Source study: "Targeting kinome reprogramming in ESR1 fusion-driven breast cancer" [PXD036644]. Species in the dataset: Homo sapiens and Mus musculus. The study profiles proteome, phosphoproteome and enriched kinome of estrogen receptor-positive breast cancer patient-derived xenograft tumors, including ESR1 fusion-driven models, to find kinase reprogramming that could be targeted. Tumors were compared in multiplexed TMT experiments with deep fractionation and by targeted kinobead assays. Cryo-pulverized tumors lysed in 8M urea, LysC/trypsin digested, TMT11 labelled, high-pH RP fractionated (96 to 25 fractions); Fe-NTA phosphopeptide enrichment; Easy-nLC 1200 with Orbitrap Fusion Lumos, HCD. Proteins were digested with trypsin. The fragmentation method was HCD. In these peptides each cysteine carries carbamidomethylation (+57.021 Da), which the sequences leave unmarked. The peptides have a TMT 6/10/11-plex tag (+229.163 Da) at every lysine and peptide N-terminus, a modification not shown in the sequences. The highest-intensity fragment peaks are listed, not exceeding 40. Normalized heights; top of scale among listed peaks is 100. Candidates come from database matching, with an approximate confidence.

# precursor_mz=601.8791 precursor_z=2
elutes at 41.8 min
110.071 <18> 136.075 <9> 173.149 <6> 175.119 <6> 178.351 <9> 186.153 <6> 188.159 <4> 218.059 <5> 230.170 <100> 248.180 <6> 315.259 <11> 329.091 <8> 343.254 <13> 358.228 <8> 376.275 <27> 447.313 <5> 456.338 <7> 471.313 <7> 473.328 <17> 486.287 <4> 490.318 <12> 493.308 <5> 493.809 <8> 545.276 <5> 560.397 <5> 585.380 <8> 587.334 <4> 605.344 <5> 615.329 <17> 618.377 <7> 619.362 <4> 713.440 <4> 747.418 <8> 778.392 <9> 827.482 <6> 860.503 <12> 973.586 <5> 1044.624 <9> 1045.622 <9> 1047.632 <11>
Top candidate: IQIGADK (confidence 75%)
Neutral mass: 1201.744 Da
Marked peaks:
110.071 <18> [n/a] 136.075 <9> [n/a] 173.149 <6> [n/a] 175.119 <6> [n/a] 178.351 <9> [n/a] 186.153 <6> [n/a] 188.159 <4> [n/a] 218.059 <5> [n/a] 230.170 <100> [cleaved tag] 248.180 <6> [n/a] 315.259 <11> [a1] 329.091 <8> [n/a] 343.254 <13> [b1] 358.228 <8> [n/a] 376.275 <27> [y1] 447.313 <5> [n/a] 456.338 <7> [n/a] 471.313 <7> [b2] 473.328 <17> [n/a] 486.287 <4> [n/a] 490.318 <12> [n/a] 493.308 <5> [n/a] 493.809 <8> [n/a] 545.276 <5> [n/a] 560.397 <5> [n/a] 585.380 <8> [n/a] 587.334 <4> [n/a] 605.344 <5> [n/a] 615.329 <17> [n/a] 618.377 <7> [n/a] 619.362 <4> [y4] 713.440 <4> [n/a] 747.418 <8> [n/a] 778.392 <9> [n/a] 827.482 <6> [b6] 860.503 <12> [y6] 973.586 <5> [n/a] 1044.624 <9> [n/a] 1045.622 <9> [n/a] 1047.632 <11> [n/a]